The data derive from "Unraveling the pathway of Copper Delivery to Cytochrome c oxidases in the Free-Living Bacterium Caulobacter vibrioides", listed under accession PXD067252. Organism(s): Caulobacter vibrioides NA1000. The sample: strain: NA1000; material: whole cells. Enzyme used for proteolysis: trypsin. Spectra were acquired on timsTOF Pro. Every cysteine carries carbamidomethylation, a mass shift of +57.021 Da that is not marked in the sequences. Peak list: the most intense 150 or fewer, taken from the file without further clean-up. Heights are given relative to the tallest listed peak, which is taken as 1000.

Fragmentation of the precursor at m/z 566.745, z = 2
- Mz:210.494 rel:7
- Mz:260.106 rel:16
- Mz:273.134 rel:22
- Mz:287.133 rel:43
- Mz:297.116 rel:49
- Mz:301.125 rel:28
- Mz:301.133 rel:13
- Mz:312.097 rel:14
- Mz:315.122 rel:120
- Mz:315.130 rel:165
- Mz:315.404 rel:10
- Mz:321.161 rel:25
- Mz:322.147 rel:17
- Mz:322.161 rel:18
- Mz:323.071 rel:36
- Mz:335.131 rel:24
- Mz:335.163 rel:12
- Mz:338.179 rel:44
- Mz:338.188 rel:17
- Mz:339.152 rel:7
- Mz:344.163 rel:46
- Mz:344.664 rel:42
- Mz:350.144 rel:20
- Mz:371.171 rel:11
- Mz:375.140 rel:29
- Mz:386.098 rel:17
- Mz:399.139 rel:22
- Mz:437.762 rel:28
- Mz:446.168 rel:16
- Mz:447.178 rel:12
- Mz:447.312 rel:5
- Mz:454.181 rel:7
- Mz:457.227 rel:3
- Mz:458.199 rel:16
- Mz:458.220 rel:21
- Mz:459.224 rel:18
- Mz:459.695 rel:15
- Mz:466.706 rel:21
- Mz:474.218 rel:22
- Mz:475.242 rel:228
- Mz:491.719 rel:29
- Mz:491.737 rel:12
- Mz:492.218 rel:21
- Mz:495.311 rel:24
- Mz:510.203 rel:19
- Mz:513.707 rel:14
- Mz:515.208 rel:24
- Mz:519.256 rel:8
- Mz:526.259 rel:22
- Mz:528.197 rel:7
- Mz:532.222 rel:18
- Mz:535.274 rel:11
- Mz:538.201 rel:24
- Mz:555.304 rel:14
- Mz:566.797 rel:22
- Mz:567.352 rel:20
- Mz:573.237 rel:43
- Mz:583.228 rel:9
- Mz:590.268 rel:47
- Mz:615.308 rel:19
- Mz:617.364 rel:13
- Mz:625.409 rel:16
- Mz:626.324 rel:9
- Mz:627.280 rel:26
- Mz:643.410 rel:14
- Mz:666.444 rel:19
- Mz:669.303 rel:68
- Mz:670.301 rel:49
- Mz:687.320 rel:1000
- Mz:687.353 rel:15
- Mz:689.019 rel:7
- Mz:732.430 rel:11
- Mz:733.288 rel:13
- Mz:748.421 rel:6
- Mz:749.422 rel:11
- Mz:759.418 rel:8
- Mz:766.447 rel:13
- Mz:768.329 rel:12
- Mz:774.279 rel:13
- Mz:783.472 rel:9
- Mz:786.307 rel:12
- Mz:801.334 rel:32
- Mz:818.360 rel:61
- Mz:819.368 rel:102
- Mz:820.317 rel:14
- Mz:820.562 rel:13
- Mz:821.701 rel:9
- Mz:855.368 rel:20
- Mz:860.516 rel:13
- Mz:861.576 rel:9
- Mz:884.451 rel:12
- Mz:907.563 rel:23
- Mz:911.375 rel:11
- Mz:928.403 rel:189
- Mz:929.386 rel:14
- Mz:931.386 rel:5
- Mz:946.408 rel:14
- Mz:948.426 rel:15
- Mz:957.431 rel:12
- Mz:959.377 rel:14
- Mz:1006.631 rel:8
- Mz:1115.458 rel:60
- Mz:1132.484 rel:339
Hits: {"ADQMPDHYR": "99%"}
Elemental formula: C47H69N15O16S
Calculated mass: 1131.4767 Da
Cleavages seen: 6 of 8
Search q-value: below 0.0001
Source protein: GTPase Der (der, A0A0H3CA55)
Position in protein: 405-413
Residues the ladder does not order: A1-D2, Y8-R9
Ions assigned:
260.11: int(QM)
287.13: a3
297.12: b3-H2O
315.13: b3
321.16: y2-NH3
335.16: y5-H2O²⁺
338.18: y2
344.16: y5²⁺
350.14: int(PDH)
446.17: b4
457.23: y3-H2O
458.22: y3-NH3
475.24: y3
573.24: y4-NH3
590.27: y4
669.30: y5-H2O
670.30: y5-H2O isotope
687.32: y5
801.33: y6-NH3
818.36: y6
928.40: y7-H2O
929.39: y7-NH3
946.41: y7
1132.48: precursor